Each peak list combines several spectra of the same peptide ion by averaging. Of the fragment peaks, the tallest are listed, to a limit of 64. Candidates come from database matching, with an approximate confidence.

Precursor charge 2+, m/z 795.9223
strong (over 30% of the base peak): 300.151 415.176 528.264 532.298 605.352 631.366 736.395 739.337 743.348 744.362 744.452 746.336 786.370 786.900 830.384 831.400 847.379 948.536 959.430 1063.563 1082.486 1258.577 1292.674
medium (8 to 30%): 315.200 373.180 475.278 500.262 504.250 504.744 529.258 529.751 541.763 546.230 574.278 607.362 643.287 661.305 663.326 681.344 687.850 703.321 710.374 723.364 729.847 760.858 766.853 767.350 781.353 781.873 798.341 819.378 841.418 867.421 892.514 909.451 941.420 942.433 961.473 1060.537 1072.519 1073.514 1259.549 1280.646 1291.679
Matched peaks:
- 475.278: y5
- 532.298: y6
- 631.366: y7
- 744.452: y8
- 948.536: y10
- 1063.563: y11
- 1291.679: y13
- 300.151: b2
- 415.176: b3
- 528.264: b4
- 643.287: b5
- 847.379: b7
- 942.433: b8-H2O
- 500.262: a4
- 819.378: a7
- 786.900: precursor-H2O^2+
- 1292.674: y13 M+1
Possible sequences:
1) K(+42.01)EDIDGFLVGGASLK (0.99)
Modifications: acetylation on K1 | Formula: C71H115N17O24 | Monoisotopic mass: 1589.8301 Da | Intensity explained: 38%

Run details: The origin of the sample is Zea mays. Fragmentation | CID.